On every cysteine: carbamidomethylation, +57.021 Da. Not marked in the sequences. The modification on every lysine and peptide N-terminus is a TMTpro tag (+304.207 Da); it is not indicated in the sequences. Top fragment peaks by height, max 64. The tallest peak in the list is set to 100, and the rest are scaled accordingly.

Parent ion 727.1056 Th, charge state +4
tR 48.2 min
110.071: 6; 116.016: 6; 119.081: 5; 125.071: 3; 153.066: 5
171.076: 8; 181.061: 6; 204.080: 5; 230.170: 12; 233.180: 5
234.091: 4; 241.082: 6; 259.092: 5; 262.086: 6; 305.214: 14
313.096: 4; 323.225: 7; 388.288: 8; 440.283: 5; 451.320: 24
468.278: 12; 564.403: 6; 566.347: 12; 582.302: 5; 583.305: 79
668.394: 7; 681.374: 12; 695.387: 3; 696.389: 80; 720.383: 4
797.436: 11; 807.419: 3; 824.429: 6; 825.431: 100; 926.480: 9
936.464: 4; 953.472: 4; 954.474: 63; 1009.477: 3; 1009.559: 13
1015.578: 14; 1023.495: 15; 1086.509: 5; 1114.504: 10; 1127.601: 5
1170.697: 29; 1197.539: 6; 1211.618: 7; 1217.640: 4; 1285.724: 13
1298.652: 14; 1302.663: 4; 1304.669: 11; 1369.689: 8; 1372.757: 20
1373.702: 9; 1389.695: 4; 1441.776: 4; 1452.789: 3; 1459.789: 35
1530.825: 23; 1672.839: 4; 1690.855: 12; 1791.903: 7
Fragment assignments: 825.431 b4, 696.389 b3, 583.305 b2, 954.474 b5, 1459.789 y8, 1170.697 y5, 451.320 y1, 1530.825 y9, 1372.757 y7, 305.214 intact tag, 1285.724 y6, 566.347 y2, 1690.855 y10, 681.374 y3, 468.278 b1, 797.436 a4, 1114.504 b6, 926.480 a5, 1791.903 y11, 668.394 a3, 262.086 internal-CT, 241.082 internal-EE-H2O, 1197.539 b7-H2O, 259.092 internal-EE, 1086.509 a6, 440.283 a1, 936.464 b5-H2O, 1441.776 y8-H2O, 234.091 internal-CT-CO, 720.383 internal-DGKD, 1672.839 y10-H2O, 807.419 b4-H2O
Sequence: YDLEECTCASSDGKDDK
Confidence in the match: 0.99
PTMs: only the fixed ones
Precursor error: -0.2 ppm
Matched intensity: 74%
Bond coverage: 15 of 16
Neutral mass: 2904.393 Da

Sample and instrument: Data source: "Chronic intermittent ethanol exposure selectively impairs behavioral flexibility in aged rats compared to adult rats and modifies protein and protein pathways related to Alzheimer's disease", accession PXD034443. Taxonomy: Rattus norvegicus. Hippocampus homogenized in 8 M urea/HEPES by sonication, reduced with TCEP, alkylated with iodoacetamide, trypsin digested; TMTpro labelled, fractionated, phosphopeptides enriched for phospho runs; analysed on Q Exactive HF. Recorded for this sample: material: hippocampus; time: young adult (8 weeks old at start); tmt mix: ethanol gavage and water gavage rats; fraction: 15. Protein digestion was performed with trypsin. Spectrometer: Q Exactive HF.